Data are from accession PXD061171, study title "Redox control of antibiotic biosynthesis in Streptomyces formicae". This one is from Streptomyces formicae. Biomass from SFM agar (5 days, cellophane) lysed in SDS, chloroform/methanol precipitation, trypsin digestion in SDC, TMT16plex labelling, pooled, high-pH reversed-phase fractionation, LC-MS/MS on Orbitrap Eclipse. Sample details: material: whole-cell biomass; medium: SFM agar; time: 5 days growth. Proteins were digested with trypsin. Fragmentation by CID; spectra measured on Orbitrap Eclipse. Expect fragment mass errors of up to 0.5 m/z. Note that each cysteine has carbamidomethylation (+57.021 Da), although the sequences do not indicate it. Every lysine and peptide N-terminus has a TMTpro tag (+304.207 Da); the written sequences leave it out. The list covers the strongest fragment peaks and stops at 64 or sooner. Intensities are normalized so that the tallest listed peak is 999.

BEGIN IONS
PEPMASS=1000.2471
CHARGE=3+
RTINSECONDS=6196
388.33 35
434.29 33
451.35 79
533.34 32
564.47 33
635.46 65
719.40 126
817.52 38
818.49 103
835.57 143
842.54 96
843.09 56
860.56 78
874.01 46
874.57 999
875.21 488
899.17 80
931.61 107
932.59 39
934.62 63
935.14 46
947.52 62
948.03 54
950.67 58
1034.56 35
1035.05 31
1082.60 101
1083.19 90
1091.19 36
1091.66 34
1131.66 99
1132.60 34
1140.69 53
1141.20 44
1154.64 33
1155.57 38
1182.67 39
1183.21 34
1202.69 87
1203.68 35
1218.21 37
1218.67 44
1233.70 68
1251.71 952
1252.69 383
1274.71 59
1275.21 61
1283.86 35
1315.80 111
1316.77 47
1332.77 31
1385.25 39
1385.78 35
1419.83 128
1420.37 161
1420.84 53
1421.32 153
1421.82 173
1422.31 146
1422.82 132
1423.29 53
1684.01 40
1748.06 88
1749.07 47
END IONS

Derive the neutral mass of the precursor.
First m/z − 1.00728, then × 3: 2997.719 Da.

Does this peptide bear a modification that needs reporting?
The answer is no.

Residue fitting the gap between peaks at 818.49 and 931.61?
The match is leucine or isoleucine (L/I): gap 113.12, residue mass 113.08.

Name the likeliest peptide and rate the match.
EVADVIAEALKPGFDAEALK
Match probability: 0.99
Alternatives: n/a

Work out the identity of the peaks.
451.35 -> y1 | 564.47 -> y2 | 635.46 -> y3 | 835.57 -> y5 | 950.67 -> y6 | 1154.64 -> y8 | 1251.71 -> y9 | 1684.01 -> y10 | 842.54 -> y10++ | 899.17 -> y11++ | 934.62 -> y12++ | 1034.56 -> y14++ | 1091.19 -> y15++ | 1140.69 -> y16++ | 533.34 -> b2 | 719.40 -> b4 | 818.49 -> b5 | 931.61 -> b6 | 1131.66 -> b8 | 1202.69 -> b9 | 1315.80 -> b10 | 1748.06 -> b11 | 874.57 -> b11++ | 1082.60 -> b15++ | 1182.67 -> b17++ | 1218.21 -> b18++ | 817.52 -> y5-H2O | 1132.60 -> b8 isotope | 1203.68 -> b9 isotope | 1252.69 -> y9 isotope | 1316.77 -> b10 isotope | 1749.07 -> b11 isotope

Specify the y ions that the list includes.
y1, y2, y3, y5, y6, y8, y9, y10, y11, y12, y14, y15 and y16.

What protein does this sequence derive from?
Serine hydroxymethyltransferase (glyA, A0A291QG22), residues 384 to 403.

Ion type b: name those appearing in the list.
b2, b4, b5, b6, b8, b9, b10, b11, b15, b17 and b18.

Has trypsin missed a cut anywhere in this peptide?
No missed cleavages.